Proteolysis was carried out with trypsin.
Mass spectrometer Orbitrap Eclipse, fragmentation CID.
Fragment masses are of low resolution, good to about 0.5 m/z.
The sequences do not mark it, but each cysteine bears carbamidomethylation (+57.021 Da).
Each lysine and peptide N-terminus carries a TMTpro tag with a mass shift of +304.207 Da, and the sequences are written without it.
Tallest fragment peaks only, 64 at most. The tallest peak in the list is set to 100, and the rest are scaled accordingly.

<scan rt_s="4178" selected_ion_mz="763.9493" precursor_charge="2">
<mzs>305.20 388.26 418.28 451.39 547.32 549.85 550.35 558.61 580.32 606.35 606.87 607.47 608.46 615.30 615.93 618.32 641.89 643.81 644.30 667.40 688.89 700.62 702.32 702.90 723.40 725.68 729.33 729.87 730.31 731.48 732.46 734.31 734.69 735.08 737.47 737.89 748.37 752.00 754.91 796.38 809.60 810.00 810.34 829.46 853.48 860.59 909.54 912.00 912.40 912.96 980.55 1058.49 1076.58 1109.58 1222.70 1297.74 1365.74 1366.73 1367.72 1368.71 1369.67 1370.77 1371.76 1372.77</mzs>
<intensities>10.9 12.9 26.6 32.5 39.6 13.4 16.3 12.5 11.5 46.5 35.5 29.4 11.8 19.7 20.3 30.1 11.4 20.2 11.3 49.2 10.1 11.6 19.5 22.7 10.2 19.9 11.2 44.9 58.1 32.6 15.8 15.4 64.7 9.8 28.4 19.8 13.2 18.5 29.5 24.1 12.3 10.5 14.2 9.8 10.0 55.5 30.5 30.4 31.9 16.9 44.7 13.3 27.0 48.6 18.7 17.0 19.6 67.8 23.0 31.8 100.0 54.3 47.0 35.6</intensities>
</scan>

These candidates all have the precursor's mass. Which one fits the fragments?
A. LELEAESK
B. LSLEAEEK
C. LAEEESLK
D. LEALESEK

Choose D, LEALESEK. Ion types: b and y; matched: 8 for A, 7 for B, 6 for C and 13 for D.

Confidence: 99%
Peak labels:
  418.28 b1+
  451.39 y1+
  547.32 b2+
  580.32 y2+
  618.32 b3+
  667.40 y3+
  754.91 precursor-H2O++
  796.38 y4+
  860.59 b5+
  909.54 y5+
  980.55 y6+
  1058.49 b7-H2O+
  1076.58 b7+
  1109.58 y7+